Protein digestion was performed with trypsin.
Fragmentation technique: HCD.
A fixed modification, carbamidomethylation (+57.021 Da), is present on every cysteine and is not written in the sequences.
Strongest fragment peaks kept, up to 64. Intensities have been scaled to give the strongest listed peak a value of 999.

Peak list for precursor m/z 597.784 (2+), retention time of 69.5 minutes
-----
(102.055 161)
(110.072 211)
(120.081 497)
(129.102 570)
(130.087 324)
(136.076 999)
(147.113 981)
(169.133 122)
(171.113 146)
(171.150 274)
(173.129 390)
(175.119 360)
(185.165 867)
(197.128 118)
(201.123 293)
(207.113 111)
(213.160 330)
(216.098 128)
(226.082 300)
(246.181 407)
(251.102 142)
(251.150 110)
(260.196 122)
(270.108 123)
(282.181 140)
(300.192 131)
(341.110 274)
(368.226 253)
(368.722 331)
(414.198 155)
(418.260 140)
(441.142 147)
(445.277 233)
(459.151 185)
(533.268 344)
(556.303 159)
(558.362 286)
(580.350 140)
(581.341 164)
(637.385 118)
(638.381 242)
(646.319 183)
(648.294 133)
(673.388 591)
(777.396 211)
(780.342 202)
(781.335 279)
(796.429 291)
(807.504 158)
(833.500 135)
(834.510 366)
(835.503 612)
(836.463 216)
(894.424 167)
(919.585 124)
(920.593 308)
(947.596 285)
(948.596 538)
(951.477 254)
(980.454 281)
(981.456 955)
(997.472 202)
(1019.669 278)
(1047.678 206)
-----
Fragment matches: {"y1": 147.113, "y2": 260.196, "y4": 445.277, "y5": 558.362, "y6": 673.388, "y8": 951.477, "y9++": 533.268, "y1-H2O": 129.102, "y1-NH3": 130.087, "b2-H2O": 226.082, "b3-H2O": 341.110, "a1": 102.055, "a2": 216.098, "internal-DINA": 414.198, "imm. Y": 136.076}
Proposed peptide: ENDYDINALK (prob. 0.99)
Mods: none | Molecular formula: C51H79N13O20 | Intensity explained: 31% | Bond coverage: 7 of 9 | Precursor neutral mass: 1193.553 Da | Order not fixed by the main ion series: D3-Y4, N7-A8